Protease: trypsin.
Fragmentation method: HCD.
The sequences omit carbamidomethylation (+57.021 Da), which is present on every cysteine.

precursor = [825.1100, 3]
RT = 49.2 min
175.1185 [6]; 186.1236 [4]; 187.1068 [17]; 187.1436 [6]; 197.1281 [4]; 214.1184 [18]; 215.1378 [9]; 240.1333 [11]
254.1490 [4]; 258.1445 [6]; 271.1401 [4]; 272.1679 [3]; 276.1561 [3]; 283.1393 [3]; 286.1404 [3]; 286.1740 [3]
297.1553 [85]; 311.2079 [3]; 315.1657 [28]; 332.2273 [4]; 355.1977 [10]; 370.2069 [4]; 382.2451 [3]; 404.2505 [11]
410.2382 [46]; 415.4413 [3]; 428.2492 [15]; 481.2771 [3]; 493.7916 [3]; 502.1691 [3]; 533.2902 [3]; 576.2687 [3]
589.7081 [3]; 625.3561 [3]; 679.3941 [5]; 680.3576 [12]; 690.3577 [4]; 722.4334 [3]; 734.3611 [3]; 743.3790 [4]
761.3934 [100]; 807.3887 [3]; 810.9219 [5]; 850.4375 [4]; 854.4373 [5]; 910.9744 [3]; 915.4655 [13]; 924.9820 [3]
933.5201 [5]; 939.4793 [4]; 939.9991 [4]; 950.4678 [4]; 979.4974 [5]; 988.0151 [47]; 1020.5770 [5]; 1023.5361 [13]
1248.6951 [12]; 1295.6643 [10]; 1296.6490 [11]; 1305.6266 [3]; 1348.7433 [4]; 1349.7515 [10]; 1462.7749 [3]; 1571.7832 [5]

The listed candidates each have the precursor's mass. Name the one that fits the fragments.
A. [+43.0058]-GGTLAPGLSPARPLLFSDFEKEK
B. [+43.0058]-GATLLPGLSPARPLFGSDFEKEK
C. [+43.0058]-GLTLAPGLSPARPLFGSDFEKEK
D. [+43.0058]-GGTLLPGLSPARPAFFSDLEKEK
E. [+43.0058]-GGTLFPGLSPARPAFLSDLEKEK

Choice C, [+43.0058]-GLTLAPGLSPARPLFGSDFEKEK. Matched b and y ion counts: 4 for A, 10 for B, 14 for C, 4 for D and 4 for E.

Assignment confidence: 99%
Matched peaks:
186.1236 → a2
187.1436 → internal LT-CO
197.1281 → internal LT-H2O
214.1184 → b2
215.1378 → internal LT
258.1445 → y2-H2O
276.1561 → y2
286.1740 → internal TLA
297.1553 → b3-H2O
315.1657 → b3
355.1977 → internal PGLS
404.2505 → y3
410.2382 → b4-H2O
428.2492 → b4
481.2771 → b5-H2O
533.2902 → y4
680.3576 → y5
810.9219 → y14²⁺
854.4373 → y15²⁺
910.9744 → y16²⁺
939.4793 → y17²⁺
979.4974 → y18-NH3²⁺
988.0151 → y18²⁺
1023.5361 → y19²⁺
1296.6490 → y11